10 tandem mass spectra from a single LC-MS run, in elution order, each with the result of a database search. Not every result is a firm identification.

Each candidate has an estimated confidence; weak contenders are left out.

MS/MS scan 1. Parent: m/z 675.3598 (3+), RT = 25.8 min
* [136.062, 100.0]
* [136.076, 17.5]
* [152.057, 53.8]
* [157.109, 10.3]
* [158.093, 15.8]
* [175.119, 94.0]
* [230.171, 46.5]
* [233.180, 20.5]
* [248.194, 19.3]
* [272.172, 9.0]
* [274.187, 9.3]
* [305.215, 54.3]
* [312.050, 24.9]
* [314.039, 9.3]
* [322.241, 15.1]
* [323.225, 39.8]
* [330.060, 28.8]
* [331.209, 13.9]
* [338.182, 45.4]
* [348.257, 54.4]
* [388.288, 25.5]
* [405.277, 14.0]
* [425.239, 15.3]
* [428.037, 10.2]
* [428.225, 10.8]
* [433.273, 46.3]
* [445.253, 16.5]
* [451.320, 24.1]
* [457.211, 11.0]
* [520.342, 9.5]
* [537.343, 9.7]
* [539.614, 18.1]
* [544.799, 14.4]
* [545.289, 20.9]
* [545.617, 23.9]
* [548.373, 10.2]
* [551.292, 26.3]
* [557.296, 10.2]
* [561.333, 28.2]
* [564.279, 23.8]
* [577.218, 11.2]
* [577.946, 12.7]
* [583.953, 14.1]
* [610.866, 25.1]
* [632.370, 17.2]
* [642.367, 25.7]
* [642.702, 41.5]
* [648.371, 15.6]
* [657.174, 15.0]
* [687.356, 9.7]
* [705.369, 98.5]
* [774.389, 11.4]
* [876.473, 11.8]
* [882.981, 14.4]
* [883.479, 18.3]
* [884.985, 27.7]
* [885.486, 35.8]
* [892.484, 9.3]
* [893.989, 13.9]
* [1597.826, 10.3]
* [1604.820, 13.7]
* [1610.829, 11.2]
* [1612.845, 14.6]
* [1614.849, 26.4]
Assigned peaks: 175.119 = y1, 274.187 = y2, 331.209 = y3, 445.253 = y4, 705.369 = y6, 433.273 = b1, 561.333 = b2, 632.370 = b3, 157.109 = y1-H2O, 158.093 = y1-NH3, 428.225 = y4-NH3, 774.389 = y7-H3PO4, 687.356 = y9-H2O++, 610.866 = b6-H3PO4++, 405.277 = a1, 642.367 = precursor-H3PO4+++, 136.076 = immonium Y, 305.215 = whole tag, 642.702 = precursor-H3PO4+++ M+1
Possible sequences:
1. (+304.21)-QQASK(+304.21)S(+79.97)PYNGVR at M+1, 0.95
Protein's organism: Mus musculus | Residues the ladder does not order: S4-S6, P7-Y8

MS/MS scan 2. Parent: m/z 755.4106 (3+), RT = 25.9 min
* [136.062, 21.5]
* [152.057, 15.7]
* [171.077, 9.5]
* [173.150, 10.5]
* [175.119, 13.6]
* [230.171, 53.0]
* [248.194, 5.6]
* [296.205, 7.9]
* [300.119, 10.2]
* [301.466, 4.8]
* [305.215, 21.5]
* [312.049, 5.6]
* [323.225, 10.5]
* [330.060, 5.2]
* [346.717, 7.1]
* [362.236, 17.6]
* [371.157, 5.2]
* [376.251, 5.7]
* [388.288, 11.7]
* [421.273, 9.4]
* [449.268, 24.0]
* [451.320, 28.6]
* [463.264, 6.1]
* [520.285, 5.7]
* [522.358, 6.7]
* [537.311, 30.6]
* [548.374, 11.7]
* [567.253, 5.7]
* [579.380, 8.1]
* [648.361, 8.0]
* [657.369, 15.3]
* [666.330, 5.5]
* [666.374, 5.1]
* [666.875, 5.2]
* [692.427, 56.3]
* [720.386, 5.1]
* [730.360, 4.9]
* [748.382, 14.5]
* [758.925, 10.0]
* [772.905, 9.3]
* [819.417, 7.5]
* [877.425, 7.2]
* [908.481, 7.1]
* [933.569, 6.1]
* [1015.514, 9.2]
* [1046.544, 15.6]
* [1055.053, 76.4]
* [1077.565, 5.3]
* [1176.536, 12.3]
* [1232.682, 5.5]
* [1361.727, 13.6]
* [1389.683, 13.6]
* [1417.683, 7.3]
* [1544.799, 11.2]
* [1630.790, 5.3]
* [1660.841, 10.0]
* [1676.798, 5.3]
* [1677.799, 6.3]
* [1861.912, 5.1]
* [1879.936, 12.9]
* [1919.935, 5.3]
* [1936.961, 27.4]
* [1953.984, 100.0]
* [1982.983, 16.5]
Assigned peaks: 451.320 = y1, 522.358 = y2, 579.380 = y3, 692.427 = y4, 346.717 = y4++, 933.569 = y7, 1232.682 = y10, 758.925 = y13++, 908.481 = y16++, 362.236 = b1, 449.268 = b2, 748.382 = b5, 819.417 = b6, 666.330 = b11++, 730.360 = b13++, 1015.514 = b8-NH3, 421.273 = a2, 720.386 = a5, 300.119 = internal-P(+15.99)GE, 371.157 = internal-P(+15.99)GEA, 305.215 = whole tag
Possible sequences:
1. (+304.21)-GSP(+15.99)GEAGRP(+15.99)GEAGLP(+15.99)GAK(+304.21), 0.70

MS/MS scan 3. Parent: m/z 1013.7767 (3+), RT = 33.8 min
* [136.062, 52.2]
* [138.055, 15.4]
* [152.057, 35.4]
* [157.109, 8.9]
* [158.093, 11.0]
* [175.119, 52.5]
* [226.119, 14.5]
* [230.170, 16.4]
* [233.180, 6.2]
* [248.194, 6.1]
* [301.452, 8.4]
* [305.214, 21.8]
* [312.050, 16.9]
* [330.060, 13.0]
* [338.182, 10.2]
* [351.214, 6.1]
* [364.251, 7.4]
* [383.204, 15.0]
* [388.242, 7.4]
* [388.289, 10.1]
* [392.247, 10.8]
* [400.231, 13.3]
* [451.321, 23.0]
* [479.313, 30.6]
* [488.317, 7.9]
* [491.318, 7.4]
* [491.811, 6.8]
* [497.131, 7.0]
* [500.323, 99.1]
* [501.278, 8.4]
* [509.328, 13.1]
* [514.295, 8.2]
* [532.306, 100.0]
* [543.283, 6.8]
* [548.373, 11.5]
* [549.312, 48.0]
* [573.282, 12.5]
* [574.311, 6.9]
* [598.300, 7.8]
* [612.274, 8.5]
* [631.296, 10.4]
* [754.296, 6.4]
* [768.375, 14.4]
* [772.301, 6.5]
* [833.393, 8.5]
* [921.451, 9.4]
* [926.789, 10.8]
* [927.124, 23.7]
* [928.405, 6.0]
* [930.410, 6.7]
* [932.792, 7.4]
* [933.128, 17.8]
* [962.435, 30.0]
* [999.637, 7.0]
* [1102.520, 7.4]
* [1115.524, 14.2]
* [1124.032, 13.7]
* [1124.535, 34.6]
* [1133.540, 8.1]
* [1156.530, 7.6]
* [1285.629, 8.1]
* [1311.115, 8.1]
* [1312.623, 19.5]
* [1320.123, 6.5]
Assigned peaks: 175.119 = y1, 400.231 = y3, 501.278 = y4, 833.393 = y7, 962.435 = y8, 392.247 = b1, 157.109 = y1-H2O, 158.093 = y1-NH3, 383.204 = y3-NH3, 532.306 = b3-H3PO4, 612.274 = b3-H2O, 364.251 = a1, 351.214 = internal-PPR, 305.214 = whole tag
Possible sequences:
1. (+304.21)-SGT(+79.97)PPRPGS(+79.97)VTNM(+15.99)QADEC(+57.02)TATPQR at M+1, 0.35
2. (+304.21)-SGT(+79.97)PPRPGSVT(+79.97)NM(+15.99)QADEC(+57.02)TATPQR at M+1, 0.25
3. (+304.21)-SGT(+79.97)PPRP(+15.99)GS(+79.97)VTNMQADEC(+57.02)TATPQR at M+1, 0.20

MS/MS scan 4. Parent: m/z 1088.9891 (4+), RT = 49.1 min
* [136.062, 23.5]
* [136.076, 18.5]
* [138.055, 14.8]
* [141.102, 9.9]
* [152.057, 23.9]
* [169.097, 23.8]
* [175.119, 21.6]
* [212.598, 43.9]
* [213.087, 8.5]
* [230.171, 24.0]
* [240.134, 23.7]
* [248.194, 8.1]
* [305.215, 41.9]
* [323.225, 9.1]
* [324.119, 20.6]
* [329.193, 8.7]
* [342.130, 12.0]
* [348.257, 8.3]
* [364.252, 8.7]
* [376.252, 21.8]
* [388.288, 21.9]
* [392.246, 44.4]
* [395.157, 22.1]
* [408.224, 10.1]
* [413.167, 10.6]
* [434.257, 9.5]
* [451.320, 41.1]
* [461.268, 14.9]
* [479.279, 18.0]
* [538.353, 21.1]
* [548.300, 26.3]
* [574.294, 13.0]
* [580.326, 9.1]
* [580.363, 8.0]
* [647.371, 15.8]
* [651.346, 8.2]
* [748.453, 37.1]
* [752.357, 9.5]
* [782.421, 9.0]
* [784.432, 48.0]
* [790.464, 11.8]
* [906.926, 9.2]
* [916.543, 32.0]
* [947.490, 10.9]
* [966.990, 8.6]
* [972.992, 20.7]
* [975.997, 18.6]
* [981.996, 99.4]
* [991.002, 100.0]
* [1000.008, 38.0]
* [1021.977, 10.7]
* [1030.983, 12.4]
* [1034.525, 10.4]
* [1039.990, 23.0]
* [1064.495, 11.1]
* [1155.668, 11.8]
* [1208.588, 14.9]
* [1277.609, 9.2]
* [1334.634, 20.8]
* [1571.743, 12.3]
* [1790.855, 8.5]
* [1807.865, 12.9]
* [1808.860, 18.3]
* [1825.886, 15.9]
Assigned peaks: none made
Possible sequences: not identified

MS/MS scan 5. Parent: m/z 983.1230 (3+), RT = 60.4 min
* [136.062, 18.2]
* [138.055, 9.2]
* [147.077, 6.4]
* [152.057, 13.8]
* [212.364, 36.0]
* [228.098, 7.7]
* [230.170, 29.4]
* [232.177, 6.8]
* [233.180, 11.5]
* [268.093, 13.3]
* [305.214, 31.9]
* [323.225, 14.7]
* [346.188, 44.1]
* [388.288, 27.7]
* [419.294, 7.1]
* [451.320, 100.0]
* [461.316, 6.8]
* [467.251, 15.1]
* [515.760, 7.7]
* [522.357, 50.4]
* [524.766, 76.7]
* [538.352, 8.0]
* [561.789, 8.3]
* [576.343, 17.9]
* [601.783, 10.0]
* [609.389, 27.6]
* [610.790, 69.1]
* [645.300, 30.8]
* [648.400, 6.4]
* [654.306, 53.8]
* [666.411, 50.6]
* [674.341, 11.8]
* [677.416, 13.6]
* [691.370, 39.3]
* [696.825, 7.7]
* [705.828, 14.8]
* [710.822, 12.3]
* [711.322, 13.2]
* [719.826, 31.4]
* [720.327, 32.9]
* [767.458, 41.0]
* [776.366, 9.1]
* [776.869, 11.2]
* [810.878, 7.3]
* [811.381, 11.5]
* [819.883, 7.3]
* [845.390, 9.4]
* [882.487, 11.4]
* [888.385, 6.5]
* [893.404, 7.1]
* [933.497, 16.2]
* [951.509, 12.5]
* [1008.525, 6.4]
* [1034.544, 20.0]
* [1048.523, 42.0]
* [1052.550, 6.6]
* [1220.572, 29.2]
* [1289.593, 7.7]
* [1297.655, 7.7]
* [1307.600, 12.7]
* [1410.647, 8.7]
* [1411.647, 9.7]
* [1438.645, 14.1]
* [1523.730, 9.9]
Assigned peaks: 451.320 = y1, 522.357 = y2, 609.389 = y3, 666.411 = y4, 767.458 = y5, 882.487 = y6, 461.316 = b1, 576.343 = b2, 691.370 = b3, 346.188 = b3++, 933.497 = b5, 467.251 = b5++, 1048.523 = b6, 524.766 = b6++, 1220.572 = b8, 610.790 = b8++, 1307.600 = b9, 654.306 = b9++, 1438.645 = b10, 719.826 = b10++, 776.366 = b11++, 819.883 = b12++, 648.400 = y4-H2O, 951.509 = y7-H3PO4, 1052.550 = y8-H3PO4, 1297.655 = y11-H3PO4, 674.341 = b3-NH3, 515.760 = b6-H2O++, 601.783 = b8-H2O++, 1289.593 = b9-H2O, 645.300 = b9-H2O++, 710.822 = b10-H2O++, 810.878 = b12-H2O++, 1410.647 = a10, 305.214 = whole tag, 711.322 = b10-H2O++ M+1, 720.327 = b10++ M+1, 776.869 = b11++ M+1, 811.381 = b12-H2O++ M+1, 1411.647 = a10 M+1
Possible sequences:
1. (+304.21)-RDDIEDGDSMISSATS(+79.97)DTGSAK(+304.21) at M+1, 0.85
2. (+304.21)-RDDIEDGDSMISSAT(+79.97)SDTGSAK(+304.21) at M+1, 0.05
Protein's organism: Mus musculus | Residues the ladder does not order: I4-E5, G7-D8, S13-S16

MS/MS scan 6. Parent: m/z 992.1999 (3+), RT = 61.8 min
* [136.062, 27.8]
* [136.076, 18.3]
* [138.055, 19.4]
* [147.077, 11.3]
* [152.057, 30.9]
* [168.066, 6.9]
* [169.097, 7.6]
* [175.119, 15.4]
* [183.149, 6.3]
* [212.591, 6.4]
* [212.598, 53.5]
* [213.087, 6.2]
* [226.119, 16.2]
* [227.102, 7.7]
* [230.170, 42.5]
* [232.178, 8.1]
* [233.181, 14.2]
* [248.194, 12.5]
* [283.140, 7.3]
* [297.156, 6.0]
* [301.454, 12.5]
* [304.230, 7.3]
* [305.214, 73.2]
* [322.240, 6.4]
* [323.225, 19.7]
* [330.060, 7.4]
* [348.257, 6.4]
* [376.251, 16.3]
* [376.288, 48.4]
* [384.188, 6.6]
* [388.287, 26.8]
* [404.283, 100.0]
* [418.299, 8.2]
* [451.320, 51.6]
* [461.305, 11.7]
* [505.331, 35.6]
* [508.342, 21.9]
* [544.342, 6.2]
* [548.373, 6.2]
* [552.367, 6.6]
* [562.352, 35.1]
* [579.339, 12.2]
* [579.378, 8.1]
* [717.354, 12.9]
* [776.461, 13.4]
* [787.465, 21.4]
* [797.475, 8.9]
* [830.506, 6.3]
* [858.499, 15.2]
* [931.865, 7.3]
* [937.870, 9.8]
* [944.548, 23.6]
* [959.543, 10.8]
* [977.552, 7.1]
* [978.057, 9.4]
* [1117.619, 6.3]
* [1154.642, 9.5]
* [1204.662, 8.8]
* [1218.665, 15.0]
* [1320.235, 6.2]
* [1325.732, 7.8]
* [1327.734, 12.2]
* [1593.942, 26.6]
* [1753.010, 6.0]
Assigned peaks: 451.320 = y1, 508.342 = y2, 579.378 = y3, 404.283 = b1, 505.331 = b2, 562.352 = b3, 787.465 = b5, 858.499 = b6, 959.543 = b7, 1117.619 = b9, 1218.665 = b10, 776.461 = y5-H3PO4, 944.548 = y7-H3PO4, 544.342 = b3-H2O, 376.288 = a1, 830.506 = a6, 283.140 = internal-GPQ, 297.156 = internal-PQA, 384.188 = internal-TGPQ, 305.214 = whole tag
Possible sequences:
1. (+304.21)-VTGPQATTGTPLVTM(+15.99)RPAS(+79.97)QAGK(+304.21) at M+1, 0.98
Protein's organism: Mus musculus | Residues the ladder does not order: P4-Q5, T8-G9, P11-Q20

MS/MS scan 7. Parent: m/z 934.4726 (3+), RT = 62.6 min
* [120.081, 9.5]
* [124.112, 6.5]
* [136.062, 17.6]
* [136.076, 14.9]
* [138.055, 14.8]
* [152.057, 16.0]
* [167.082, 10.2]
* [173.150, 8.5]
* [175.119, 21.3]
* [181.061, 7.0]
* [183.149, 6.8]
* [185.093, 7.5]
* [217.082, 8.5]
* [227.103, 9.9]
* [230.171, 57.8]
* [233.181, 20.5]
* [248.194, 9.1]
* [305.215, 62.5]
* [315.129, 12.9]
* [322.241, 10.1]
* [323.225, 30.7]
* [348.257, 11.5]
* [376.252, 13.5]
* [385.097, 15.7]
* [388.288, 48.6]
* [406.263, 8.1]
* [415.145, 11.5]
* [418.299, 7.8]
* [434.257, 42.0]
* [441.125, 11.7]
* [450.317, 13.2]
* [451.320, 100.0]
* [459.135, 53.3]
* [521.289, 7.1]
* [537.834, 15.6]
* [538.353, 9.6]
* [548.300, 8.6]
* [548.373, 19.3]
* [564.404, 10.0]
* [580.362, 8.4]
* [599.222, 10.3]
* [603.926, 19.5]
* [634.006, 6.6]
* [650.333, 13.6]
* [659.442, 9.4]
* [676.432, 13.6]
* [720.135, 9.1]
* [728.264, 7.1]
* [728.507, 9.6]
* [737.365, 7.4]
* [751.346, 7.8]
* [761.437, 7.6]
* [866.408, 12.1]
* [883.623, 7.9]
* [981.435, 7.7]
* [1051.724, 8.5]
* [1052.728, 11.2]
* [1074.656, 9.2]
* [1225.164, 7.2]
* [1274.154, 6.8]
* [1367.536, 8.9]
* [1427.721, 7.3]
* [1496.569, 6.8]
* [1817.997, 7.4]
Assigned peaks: 451.320 = y1, 883.623 = y2, 603.926 = y5++, 434.257 = b1, 521.289 = b2, 650.333 = b3, 737.365 = b4, 866.408 = b5, 981.435 = b6, 659.442 = y6-H2O++, 1367.536 = b10-H3PO4, 406.263 = a1, 305.215 = whole tag
Possible sequences:
1. (+304.21)-ESESEDS(+79.97)SDDEPLIK(+304.21)K(+304.21) at M+1, 0.55
2. (+304.21)-ESESEDSS(+79.97)DDEPLIK(+304.21)K(+304.21) at M+1, 0.40
Protein's organism: Mus musculus

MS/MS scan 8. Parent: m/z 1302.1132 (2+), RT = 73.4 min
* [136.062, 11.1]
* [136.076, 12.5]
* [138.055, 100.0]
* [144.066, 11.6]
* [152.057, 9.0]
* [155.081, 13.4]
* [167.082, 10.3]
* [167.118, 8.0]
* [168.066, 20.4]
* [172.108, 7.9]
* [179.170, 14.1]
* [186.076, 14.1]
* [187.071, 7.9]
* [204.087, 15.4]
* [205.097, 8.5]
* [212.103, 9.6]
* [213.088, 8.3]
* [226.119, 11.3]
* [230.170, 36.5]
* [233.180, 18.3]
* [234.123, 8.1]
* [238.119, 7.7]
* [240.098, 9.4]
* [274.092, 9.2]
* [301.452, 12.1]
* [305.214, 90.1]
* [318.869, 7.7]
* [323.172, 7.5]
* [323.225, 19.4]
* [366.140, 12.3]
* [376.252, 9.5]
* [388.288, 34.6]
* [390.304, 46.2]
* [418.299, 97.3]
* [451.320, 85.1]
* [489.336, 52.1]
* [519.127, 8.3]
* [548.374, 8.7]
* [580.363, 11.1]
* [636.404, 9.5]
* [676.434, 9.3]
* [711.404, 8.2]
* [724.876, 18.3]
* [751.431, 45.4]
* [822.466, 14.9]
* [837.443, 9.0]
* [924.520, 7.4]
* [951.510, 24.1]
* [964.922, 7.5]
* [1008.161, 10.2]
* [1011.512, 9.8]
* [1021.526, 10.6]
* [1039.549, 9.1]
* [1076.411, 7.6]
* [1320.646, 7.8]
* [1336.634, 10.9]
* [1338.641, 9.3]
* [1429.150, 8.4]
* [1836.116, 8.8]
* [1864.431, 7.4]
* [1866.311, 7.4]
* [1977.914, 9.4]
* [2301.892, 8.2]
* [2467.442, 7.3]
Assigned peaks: 451.320 = y1, 580.363 = y2, 711.404 = y3, 418.299 = b1, 489.336 = b2, 636.404 = b3, 751.431 = b4, 822.466 = b5, 951.510 = b6, 837.443 = y5-H3PO4, 1011.512 = y7-H3PO4, 390.304 = a1, 305.214 = whole tag
Possible sequences:
1. (+304.21)-IAFDAESEPNNSSGS(+79.97)MEK(+304.21) at M+2, 0.65
2. (+304.21)-IAFDAESEPNNSS(+79.97)GSMEK(+304.21) at M+2, 0.15
3. (+304.21)-IAFDAESEPNNS(+79.97)SGSMEK(+304.21) at M+2, 0.15
Protein's organism: Mus musculus

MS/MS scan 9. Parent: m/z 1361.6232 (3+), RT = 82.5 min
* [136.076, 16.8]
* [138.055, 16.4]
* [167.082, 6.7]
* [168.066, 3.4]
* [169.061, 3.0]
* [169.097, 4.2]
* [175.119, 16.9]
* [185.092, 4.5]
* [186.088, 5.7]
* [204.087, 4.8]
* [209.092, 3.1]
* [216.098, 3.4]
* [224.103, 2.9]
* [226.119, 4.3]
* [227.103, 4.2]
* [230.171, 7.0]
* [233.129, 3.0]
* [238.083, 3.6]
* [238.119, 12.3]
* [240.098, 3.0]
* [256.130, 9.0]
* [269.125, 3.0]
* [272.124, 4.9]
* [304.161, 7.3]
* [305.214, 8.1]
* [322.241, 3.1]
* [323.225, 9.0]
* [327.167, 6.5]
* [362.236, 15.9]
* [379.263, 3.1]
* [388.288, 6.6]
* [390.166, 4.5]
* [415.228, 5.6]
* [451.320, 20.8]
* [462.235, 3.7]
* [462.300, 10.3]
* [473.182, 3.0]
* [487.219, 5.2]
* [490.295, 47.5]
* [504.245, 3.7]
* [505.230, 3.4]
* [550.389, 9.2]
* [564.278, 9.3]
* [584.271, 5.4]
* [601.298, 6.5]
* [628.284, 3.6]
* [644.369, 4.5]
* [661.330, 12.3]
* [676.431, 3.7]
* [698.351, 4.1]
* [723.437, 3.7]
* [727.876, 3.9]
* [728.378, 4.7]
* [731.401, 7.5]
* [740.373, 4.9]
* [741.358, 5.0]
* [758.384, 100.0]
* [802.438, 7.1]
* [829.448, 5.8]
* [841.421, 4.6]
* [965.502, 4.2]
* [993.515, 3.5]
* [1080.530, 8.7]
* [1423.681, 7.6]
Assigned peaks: 175.119 = y1, 304.161 = y2, 564.278 = y4, 661.330 = y5, 758.384 = y6, 362.236 = b1, 490.295 = b2, 644.369 = b4, 731.401 = b5, 802.438 = b6, 965.502 = b7, 1080.530 = b8, 1423.681 = b12, 740.373 = y6-H2O, 741.358 = y6-NH3, 841.421 = y7-H3PO4, 462.300 = a2, 167.082 = internal-PS-H2O, 185.092 = internal-PS, 186.088 = internal-GQ, 216.098 = internal-SQ, 226.119 = internal-QP, 238.119 = internal-PSA-H2O, 256.130 = internal-PSA, 327.167 = internal-PSAA, 390.166 = internal-PYE, 473.182 = internal-T(+79.97)PPP, 487.219 = internal-PPYE, 584.271 = internal-PPPYE, 136.076 = immonium Y, 305.214 = whole tag
Possible sequences:
1. (+304.21)-GQPGSAYDGTGQPSAAYLSMSQGAVANANST(+79.97)PPPYER at M+1, 0.75
2. (+304.21)-GQPGSAYDGTGQPSAAYLSMSQGAVANANS(+79.97)TPPPYER at M+1, 0.05

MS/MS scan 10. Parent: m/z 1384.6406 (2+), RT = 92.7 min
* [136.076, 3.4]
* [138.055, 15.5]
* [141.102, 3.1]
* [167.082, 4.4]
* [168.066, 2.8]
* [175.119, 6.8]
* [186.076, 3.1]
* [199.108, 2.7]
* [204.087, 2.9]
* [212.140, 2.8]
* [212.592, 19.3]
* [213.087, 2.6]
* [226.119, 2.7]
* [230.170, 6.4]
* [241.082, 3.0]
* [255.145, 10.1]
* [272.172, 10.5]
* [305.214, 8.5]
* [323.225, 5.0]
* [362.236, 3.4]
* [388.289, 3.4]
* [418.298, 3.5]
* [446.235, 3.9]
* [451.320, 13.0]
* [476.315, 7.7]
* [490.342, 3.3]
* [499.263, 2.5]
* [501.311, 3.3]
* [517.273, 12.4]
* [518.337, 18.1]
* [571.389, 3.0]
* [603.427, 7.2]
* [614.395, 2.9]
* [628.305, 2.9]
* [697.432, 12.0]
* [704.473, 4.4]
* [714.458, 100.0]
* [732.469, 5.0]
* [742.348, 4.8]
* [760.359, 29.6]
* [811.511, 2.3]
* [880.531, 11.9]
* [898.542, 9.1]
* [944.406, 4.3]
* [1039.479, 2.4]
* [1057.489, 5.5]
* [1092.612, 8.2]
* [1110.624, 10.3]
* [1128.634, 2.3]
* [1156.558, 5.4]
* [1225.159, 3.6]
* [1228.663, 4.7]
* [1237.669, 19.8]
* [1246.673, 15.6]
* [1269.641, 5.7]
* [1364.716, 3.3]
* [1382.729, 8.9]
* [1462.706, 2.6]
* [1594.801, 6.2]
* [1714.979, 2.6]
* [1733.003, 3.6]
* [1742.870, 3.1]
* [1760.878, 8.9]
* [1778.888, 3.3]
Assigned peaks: 175.119 = y1, 272.172 = y2, 446.235 = y4, 517.273 = y5, 760.359 = y7, 362.236 = b1, 518.337 = b2, 255.145 = y2-NH3, 499.263 = y5-H2O, 628.305 = y6-H2O, 742.348 = y7-H2O, 944.406 = y9-H3PO4, 1057.489 = y10-H3PO4, 1156.558 = y11-H3PO4, 1269.641 = y12-H3PO4, 1382.729 = y13-H3PO4, 1462.706 = y13-H2O, 1594.801 = y15-H3PO4, 501.311 = b2-NH3, 614.395 = b3-NH3, 714.458 = b4-H3PO4, 811.511 = b5-H3PO4, 490.342 = a2, 603.427 = a3, 213.087 = internal-PD, 305.214 = whole tag
Possible sequences:
1. (+304.21)-GRLT(+79.97)PS(+79.97)PDIIVLS(+79.97)DNEASSPR, 0.40

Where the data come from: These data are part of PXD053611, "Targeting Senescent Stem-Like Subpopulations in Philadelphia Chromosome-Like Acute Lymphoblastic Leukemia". Origin (species): Mus musculus. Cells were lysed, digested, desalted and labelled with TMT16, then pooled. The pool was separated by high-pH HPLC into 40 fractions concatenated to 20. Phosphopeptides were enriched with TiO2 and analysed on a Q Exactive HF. Sample conditions: run type: fraction series; material: leukemia cells from xenograft; health: CRLF2-rearranged Ph-like B-cell acute lymphoblastic leukemia; treatment: ruxolitinib in vivo; extract: TiO2 phosphopeptide enrichment; mixed channels: ruxolitinib 0, 3, 7, 28, 56 days in two xenograft models; fraction: 10. The proteins had been digested by trypsin. Mass spectrometer Q Exactive HF, fragmentation HCD.